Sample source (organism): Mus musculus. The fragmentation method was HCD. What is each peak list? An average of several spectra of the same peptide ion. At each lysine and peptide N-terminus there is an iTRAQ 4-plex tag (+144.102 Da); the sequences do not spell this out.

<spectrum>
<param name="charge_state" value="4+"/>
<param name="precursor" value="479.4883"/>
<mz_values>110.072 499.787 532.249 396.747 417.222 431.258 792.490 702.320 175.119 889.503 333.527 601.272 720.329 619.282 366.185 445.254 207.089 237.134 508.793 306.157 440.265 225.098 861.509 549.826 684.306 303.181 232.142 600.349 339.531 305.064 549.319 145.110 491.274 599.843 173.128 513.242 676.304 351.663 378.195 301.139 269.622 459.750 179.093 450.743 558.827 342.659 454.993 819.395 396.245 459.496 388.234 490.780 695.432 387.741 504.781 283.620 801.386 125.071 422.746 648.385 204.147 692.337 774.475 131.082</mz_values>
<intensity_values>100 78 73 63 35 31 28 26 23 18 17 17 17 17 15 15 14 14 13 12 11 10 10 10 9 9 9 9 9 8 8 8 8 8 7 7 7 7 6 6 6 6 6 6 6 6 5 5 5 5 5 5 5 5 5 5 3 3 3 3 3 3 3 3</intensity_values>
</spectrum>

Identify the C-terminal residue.
That is arginine (R).

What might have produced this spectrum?
SANDSTVHS[+79.9663]PFTKR
Match confidence: 99%

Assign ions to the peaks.
110.072 [imm H]; 499.787 [y7-H3PO4++]; 532.249 [b4+]; 396.747 [y5++]; 417.222 [b3+]; 431.258 [y6-H3PO4++]; 792.490 [y5+]; 702.320 [b6-H2O+]; 175.119 [y1+]; 601.272 [b5-H2O+]; 720.329 [b6+]; 619.282 [b5+]; 366.185 [y7+++]; 237.134 [int VH]; 861.509 [y6-H3PO4+]; 549.826 [y8-H3PO4++ isotope]; 303.181 [b2+]; 232.142 [b1+]; 600.349 [y9-H3PO4++ isotope]; 305.064 [int HS[+79.9663]]; 549.319 [y8-H3PO4++]; 145.110 [intact tag]; 599.843 [y9-H3PO4++]; 513.242 [b9-H3PO4++]; 454.993 [prec-H3PO4++++]; 819.395 [b7+]; 388.234 [y5-NH3++]; 695.432 [y4+]; 387.741 [y5-H2O++]; 801.386 [b7-H2O+]; 204.147 [a1+]; 692.337 [a6+]; 774.475 [y5-H2O+]

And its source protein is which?
Ubiquitin-associated protein 2-like (Ubap2l, Q80X50), residues 428 to 441.

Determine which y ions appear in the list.
y1, y4, y5 and y7.

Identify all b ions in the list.
b1, b2, b3, b4, b5, b6 and b7.